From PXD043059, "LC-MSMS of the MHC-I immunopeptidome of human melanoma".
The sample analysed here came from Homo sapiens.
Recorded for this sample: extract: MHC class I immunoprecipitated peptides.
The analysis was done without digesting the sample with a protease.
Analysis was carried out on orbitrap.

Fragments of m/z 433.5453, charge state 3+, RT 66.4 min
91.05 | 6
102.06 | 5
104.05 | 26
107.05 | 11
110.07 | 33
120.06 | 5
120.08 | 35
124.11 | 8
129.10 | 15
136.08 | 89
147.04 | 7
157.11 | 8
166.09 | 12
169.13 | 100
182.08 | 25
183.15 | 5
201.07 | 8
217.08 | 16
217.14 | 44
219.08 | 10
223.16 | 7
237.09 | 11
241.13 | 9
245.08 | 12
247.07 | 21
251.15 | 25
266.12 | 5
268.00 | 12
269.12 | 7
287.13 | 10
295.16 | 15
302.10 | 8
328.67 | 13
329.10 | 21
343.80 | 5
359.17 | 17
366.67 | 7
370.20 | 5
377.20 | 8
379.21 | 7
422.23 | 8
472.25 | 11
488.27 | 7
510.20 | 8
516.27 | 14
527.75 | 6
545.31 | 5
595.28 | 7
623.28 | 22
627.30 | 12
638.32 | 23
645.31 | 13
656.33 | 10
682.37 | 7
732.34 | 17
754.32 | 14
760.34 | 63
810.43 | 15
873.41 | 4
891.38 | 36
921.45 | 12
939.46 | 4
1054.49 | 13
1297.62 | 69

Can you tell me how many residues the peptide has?
It contains 11 residues.

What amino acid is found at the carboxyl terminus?
Y, that is, tyrosine.

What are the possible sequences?
1) LMDEGAHLHIY | 0.99

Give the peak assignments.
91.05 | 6 none
102.06 | 5 immonium E
104.05 | 26 immonium M
107.05 | 11 none
110.07 | 33 immonium H
120.06 | 5 none
120.08 | 35 none
124.11 | 8 none
129.10 | 15 none
136.08 | 89 immonium Y
147.04 | 7 none
157.11 | 8 none
166.09 | 12 none
169.13 | 100 none
182.08 | 25 y1
183.15 | 5 none
201.07 | 8 none
217.08 | 16 none
217.14 | 44 a2
219.08 | 10 none
223.16 | 7 none
237.09 | 11 none
241.13 | 9 none
245.08 | 12 none
247.07 | 21 none
251.15 | 25 none
266.12 | 5 int GAH
268.00 | 12 none
269.12 | 7 none
287.13 | 10 none
295.16 | 15 y2
302.10 | 8 int DEG
328.67 | 13 none
329.10 | 21 none
343.80 | 5 none
359.17 | 17 none
366.67 | 7 none
370.20 | 5 none
377.20 | 8 none
379.21 | 7 int GAHL
422.23 | 8 none
472.25 | 11 none
488.27 | 7 none
510.20 | 8 none
516.27 | 14 none
527.75 | 6 y9(2+)
545.31 | 5 y4
595.28 | 7 none
623.28 | 22 none
627.30 | 12 none
638.32 | 23 none
645.31 | 13 none
656.33 | 10 none
682.37 | 7 y5
732.34 | 17 none
754.32 | 14 b7
760.34 | 63 none
810.43 | 15 y7
873.41 | 4 none
891.38 | 36 none
921.45 | 12 y8-18
939.46 | 4 y8
1054.49 | 13 y9
1297.62 | 69 none

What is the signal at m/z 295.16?
The ion y2 accounts for m/z 295.16: the last 2 residues (IY), charge 1+.

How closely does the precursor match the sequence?
The error is +1.2 ppm relative to the theoretical m/z of 433.5448.